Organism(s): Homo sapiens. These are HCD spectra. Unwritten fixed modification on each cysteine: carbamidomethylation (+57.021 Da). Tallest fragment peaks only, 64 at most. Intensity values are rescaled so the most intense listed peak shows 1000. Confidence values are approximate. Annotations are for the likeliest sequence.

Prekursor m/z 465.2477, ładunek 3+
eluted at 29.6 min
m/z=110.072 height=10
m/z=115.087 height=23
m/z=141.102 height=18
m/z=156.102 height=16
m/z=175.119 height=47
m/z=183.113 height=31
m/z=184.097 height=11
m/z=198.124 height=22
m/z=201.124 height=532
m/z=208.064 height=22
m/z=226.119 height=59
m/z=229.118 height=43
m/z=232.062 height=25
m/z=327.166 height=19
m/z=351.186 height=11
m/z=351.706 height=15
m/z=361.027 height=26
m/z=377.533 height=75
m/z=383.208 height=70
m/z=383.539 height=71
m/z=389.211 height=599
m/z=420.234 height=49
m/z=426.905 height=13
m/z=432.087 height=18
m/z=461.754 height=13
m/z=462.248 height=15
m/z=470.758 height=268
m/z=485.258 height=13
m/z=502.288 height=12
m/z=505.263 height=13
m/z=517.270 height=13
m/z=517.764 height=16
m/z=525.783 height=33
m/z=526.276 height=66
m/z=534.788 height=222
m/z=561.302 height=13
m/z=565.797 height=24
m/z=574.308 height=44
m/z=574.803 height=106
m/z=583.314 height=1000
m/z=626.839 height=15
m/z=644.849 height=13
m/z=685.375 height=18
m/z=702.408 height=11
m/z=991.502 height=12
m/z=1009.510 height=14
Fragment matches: imm. H at 110.072; y(1) at 175.119; internal PQ-CO at 198.124; a(2) at 201.124; internal PQ at 226.119; b(2) at 229.118; internal PQT at 327.166; y(6) 2+ at 351.706; y(10) 3+ at 389.211; y(7) 2+ at 420.234; y(11) 3+ at 426.905; y(8)-H2O 2+ at 461.754; y(8)-NH3 2+ at 462.248; y(8) 2+ at 470.758; y(4)-NH3 at 485.258; y(4) at 502.288; y(9)-H2O 2+ at 525.783; y(9)-NH3 2+ at 526.276; y(9) 2+ at 534.788; y(10)-H2O 2+ at 574.308; y(10)-NH3 2+ at 574.803; y(10) 2+ at 583.314; y(6)-NH3 at 685.375; y(6) at 702.408
Best hit: DLPQTHSLGNRR
Certainty: 0.99
Modifications: none
Molecular formula: C57H96N22O19
Calculated monoisotopic mass: 1392.7222 Da
Error: -0.7 ppm
Share of listed intensity explained: 86%
Stretches of unproven order: S7-L8, G9-R11